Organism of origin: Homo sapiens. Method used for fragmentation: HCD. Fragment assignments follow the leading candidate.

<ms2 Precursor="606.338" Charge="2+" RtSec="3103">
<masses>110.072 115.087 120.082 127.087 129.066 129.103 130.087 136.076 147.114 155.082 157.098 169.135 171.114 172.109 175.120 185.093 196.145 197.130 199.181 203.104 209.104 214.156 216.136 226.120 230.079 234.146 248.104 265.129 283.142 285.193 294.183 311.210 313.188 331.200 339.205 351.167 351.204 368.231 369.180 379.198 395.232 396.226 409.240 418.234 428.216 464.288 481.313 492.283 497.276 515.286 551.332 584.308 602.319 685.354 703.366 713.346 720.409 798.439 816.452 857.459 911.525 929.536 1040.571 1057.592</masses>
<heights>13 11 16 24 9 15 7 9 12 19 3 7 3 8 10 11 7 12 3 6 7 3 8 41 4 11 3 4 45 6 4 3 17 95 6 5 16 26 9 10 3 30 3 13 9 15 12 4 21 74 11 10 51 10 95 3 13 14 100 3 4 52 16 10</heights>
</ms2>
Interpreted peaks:
127.087,a2
129.103,y1-H2O
130.087,y1-NH3
147.114,y1
155.082,b2
157.098,int(SP-CO)
185.093,int(SP)
216.136,y2-H2O
226.120,int(PQ)
234.146,y2
265.129,b3-H2O
283.142,b3
313.188,y3-H2O
331.200,y3
339.205,int(PQI)
368.231,a4
369.180,int(SPSP)
379.198,b4-NH3
396.226,b4
418.234,y4
492.283,b5-NH3
497.276,y5-H2O
515.286,y5
584.308,y6-H2O
602.319,y6
685.354,y7-H2O
703.366,y7
798.439,y8-H2O
816.452,y8
911.525,y9-H2O
929.536,y9
1040.571,y10-NH3
1057.592,y10
Best candidate: GPQILTSPSPSK
Probability correct: 99%
Mods: none
Formula: C53H90N14O18
Matched intensity: 78%
Cleavages seen: 10 of 11
Source protein: Serine/threonine-protein kinase B-raf (BRAF, P15056)
Taxon: Homo sapiens
Order not shown by the fragments: G1-P2